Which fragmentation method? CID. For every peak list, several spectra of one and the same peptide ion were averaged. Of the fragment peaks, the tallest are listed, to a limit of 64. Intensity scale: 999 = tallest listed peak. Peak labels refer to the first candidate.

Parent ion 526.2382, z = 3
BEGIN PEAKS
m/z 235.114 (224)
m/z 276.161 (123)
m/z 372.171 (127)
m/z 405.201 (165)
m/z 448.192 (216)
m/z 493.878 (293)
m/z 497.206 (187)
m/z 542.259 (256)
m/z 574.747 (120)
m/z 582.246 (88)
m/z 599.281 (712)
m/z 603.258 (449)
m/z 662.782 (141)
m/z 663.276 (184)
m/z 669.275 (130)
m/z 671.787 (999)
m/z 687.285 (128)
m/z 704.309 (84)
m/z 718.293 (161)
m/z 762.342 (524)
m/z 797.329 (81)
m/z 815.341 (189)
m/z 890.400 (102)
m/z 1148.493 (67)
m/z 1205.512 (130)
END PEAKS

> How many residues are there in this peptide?
15 amino acid residues.

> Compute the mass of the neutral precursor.
(m/z − 1.00728) × 3 = 1575.693 Da.

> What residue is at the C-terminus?
It is arginine (R).

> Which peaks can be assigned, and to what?
276.161 y2 +TR, 405.201 y3 +E, 542.259 y4 +H, 599.281 y5 +G, 762.342 y6 +Y, 890.400 y7 +Q, 1148.493 y11, 574.747 y11++, 1205.512 y12 +G, 603.258 y12++, 671.787 y13++ +H, 448.192 y13+++, 493.878 y14+++ +H, 235.114 b2 +PH, 372.171 b3 +H, 687.285 b8, 815.341 b9 +Q, 662.782 y13-H2O++, 663.276 y13-NH3++, 582.246 b7-H2O, 669.275 b8-H2O, 797.329 b9-H2O

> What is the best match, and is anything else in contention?
PHHGGGGSQYGHETR
Est. probability: 0.99
Alternative assignments: none close